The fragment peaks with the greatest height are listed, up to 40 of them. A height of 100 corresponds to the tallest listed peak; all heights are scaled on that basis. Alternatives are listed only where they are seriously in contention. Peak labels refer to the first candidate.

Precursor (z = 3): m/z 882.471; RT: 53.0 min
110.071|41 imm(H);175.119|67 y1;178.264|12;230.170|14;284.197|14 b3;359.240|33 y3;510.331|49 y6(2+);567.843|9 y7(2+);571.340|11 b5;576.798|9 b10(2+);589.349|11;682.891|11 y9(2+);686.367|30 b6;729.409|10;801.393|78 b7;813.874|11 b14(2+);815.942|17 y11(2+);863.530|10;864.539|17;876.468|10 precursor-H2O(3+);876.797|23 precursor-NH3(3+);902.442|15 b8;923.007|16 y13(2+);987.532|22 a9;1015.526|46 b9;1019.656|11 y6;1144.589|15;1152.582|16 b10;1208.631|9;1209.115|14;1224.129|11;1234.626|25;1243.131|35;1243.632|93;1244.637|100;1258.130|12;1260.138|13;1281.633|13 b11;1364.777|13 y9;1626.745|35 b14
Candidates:
  LGLMRDDTLHETEDVK[+304.2071]EAIR | almost certain
PTMs: a TMTpro tag on K16
Molecular formula: C106[13C]7H190N30[15N]2O38S
Backbone bonds with an ion: 12 of 19
Protein's organism: Mus musculus
Residues the ladder does not order: L1-L3, M4-R5, T12-E13, V15-E17, A18-I19

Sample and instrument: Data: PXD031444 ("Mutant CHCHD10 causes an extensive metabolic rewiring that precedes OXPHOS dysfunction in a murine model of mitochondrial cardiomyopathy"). Material from Mus musculus was analysed. Recorded for this sample: material: heart. Enzymatic digestion was performed using trypsin. The peptide ions were fragmented by HCD; the mass spectrometer was Orbitrap Fusion Lumos.